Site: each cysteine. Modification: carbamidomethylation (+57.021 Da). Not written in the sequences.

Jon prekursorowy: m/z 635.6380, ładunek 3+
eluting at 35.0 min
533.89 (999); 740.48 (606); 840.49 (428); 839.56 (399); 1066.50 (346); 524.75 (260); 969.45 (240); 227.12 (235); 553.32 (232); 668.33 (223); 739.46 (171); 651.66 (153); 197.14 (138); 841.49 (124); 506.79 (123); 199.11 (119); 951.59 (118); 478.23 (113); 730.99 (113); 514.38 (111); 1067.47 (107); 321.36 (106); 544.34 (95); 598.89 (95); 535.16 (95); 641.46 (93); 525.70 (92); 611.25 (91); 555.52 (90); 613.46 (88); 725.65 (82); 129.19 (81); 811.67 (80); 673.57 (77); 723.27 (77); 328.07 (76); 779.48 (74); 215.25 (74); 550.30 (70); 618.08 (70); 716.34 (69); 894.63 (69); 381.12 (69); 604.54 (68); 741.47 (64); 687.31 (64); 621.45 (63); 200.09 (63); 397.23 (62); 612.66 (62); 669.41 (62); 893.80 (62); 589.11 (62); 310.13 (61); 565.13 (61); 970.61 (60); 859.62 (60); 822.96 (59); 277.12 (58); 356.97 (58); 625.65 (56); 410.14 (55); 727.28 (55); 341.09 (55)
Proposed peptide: NDKGEPVVPETADQYSR, firm
PTMs: none; Molecular formula: C80H125N23O31; Monoisotopic mass: 1903.8912 Da; Error: +0.5 ppm; Bond coverage: 9 of 16; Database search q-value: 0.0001
Interpreted peaks:
| m/z | ion |
|---|---|
| 321.36 | b6++ |
| 397.23 | b4-H2O+ |
| 544.34 | b5+ |
| 553.32 | y4+ |
| 641.46 | b6+ |
| 668.33 | y5+ |
| 669.41 | y5+ M+1 |
| 739.46 | y6+ |
| 740.48 | b7+ |
| 741.47 | b7+ M+1 |
| 839.56 | b8+ |
| 840.49 | y7+ |
| 841.49 | y7+ M+1 |
| 969.45 | y8+ |
| 970.61 | y8+ M+1 |
| 1066.50 | y9+ |
| 1067.47 | y9+ M+1 |

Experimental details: Biological source: Methylorubrum extorquens PA1. Digest: trypsin. The measurements used Orbitrap Fusion as the mass spectrometer and HCD for fragmentation. Expect fragment mass errors of up to 0.5 m/z.